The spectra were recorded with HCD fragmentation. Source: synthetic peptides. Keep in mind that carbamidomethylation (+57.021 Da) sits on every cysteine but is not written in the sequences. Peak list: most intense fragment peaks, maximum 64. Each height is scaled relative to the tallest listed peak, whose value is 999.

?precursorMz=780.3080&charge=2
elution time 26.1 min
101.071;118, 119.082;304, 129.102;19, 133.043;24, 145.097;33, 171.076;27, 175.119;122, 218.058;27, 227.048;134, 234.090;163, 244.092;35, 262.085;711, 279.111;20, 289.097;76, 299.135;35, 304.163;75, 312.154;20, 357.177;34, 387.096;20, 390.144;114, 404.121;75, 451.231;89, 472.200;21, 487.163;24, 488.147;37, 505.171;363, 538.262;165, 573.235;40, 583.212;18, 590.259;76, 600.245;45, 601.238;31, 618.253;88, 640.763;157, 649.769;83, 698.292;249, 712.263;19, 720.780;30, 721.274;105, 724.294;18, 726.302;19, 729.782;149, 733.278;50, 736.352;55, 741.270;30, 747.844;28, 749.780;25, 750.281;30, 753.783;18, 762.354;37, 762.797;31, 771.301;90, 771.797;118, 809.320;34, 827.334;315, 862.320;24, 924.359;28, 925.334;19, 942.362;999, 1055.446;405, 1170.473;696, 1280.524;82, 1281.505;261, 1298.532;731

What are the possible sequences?
TCQDIDECSFER, confident

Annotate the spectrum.
  101.071 imm(Q)
  133.043 imm(C(cam))
  175.119 y1
  234.090 a2
  244.092 int. QD
  262.085 b2
  289.097 int. CQ
  304.163 y2
  357.177 int. QDI
  390.144 b3
  404.121 int. CQD
  451.231 y3
  472.200 int. QDID
  487.163 b4-H2O
  488.147 b4-NH3
  505.171 b4
  538.262 y4
  590.259 a5
  600.245 b5-H2O
  618.253 b5
  640.763 y10-H2O 2+
  649.769 y10 2+
  698.292 y5
  720.780 y11-H2O 2+
  721.274 y11-NH3 2+
  729.782 y11 2+
  733.278 b6
  771.301 p-H2O 2+
  771.797 p-NH3 2+
  809.320 y6-H2O
  827.334 y6
  862.320 b7
  924.359 y7-H2O
  925.334 y7-NH3
  942.362 y7
  1055.446 y8
  1170.473 y9
  1280.524 y10-H2O
  1281.505 y10-NH3
  1298.532 y10

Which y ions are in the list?
y1, y2, y3, y4, y5, y6, y7, y8, y9, y10 and y11.

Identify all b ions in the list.
b2, b3, b4, b5, b6 and b7.

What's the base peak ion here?
The peak at m/z 942.362 belongs to y7, i.e. the last 7 residues (DECSFER), charge 1+.